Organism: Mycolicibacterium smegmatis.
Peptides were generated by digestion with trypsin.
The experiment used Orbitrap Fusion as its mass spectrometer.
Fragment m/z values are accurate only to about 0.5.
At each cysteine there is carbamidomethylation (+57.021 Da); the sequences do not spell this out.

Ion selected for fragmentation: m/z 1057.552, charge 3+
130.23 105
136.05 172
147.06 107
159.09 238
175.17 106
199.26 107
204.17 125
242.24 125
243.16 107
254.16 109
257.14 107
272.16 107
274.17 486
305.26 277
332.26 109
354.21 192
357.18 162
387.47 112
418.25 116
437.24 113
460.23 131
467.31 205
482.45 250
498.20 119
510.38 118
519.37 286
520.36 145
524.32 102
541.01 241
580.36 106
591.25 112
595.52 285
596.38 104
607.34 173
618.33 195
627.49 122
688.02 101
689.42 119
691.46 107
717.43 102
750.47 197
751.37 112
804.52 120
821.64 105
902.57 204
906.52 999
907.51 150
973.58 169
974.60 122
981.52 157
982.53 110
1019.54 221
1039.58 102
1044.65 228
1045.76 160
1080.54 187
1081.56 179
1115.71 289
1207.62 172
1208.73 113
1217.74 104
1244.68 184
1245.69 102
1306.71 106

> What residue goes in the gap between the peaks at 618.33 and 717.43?
They sit 99.10 apart, and that matches valine (V) (residue mass 99.07).

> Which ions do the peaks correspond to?
147.06: y1 +K
204.17: y2 +G
305.26: y3 +T
418.25: y4 +I
519.37: y5 +T
618.33: y6 +V
717.43: y7 +V
902.57: y9 +NA
973.58: y10 +A
1044.65: y11 +A
1115.71: y12 +A
1244.68: y13 +E
750.47: b7
1207.62: b11
1306.71: b12 +V
804.52: b15-H2O^2+
1019.54: b19-H2O^2+
199.26: a2
1080.54: a10
751.37: b7 isotope
974.60: y10 isotope
1045.76: y11 isotope
1208.73: b11 isotope
1245.69: y13 isotope

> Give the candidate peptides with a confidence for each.
1. LLPPQNSPCTVVATFDSVEAAANAVVTITGK, probability 99%

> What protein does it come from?
Glycolate oxidase FAD-linked subunit (MSMEI_4909, I7FRG0), residues 212 to 242.

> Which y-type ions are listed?
y1, y2, y3, y4, y5, y6, y7, y9, y10, y11, y12 and y13.

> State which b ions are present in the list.
b7, b11 and b12.

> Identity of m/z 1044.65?
The signal at m/z 1044.65 is annotated y11: the last 11 residues (AANAVVTITGK), charge 1+.